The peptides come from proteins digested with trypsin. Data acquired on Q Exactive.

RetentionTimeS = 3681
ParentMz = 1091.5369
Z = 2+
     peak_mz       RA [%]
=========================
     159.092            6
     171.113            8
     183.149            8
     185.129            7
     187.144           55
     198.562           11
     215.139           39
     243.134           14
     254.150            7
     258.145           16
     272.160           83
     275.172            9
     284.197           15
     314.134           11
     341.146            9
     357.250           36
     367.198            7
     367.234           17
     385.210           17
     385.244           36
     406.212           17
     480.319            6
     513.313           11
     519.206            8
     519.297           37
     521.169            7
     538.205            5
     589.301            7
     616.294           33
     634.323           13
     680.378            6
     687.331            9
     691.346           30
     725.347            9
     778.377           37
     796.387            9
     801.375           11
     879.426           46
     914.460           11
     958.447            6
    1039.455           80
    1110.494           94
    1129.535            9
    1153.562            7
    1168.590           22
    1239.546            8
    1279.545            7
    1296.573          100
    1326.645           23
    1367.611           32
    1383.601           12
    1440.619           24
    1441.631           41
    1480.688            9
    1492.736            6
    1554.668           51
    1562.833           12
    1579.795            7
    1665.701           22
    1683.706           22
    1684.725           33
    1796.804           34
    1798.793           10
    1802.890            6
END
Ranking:
1) LAAEIGFLAGGAGEEATEQYGK (confidence 0.90)
Modifications: none
Elemental formula: C96H148N24O34
Calculated mass: 2181.0590 Da
Backbone bonds with an ion: 9 of 21
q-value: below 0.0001
Order not fixed by the main ion series: L1-A2, A3-E4, I5-F7, G11-E15, T17-Q19, Y20-K22
Fragment annotation: b_2 185.129 | y_3 367.198 | b_4 385.210 | y_6 725.347 | y_7-H2O 778.377 | y_7 796.387 | y_12 1239.546 | y_13-NH3 1279.545 | y_13 1296.573 | y_14 1367.611 | y_15 1480.688